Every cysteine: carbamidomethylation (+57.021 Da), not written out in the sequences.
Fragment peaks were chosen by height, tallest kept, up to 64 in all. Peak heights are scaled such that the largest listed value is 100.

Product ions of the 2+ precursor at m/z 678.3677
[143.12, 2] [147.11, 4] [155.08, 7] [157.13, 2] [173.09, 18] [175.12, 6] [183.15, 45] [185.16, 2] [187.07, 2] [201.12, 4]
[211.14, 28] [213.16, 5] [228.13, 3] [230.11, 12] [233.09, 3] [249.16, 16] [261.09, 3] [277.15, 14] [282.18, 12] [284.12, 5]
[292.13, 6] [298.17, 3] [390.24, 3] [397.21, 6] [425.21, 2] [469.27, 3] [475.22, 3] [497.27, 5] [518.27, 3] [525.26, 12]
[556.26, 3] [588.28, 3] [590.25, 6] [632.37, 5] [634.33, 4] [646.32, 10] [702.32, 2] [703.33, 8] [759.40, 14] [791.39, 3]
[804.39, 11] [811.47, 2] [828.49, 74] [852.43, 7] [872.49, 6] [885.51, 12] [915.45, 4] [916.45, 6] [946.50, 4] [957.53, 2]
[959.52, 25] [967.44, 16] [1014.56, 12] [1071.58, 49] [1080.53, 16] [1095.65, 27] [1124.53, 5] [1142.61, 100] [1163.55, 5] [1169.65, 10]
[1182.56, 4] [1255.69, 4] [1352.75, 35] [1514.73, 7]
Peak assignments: 175.12 y1 +R, 518.27 y5, 646.32 y6 +Q, 759.40 y7 +L, 872.49 y8 +L, 959.52 y9 +S, 1169.65 y11 +PL, 187.07 b2 +DA, 284.12 b3 +P, 397.21 b4 +L
Proposed peptide: DAPLSLLQTQGGR, fairly confident, 90%
Molecular formula: C57H98N18O20
Share of listed intensity explained: 12%
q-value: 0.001
Protein match: Nestin (NES, P48681)
Species: Homo sapiens
Specificity: one end was not made by the enzyme
Order not fixed by the main ion series: D1-A2, T9-G12

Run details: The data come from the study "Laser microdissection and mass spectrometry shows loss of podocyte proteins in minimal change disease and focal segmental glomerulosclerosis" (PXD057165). Species: Homo sapiens. The sample was digested using trypsin. The mass spectrometer used for acquisition was Q Exactive.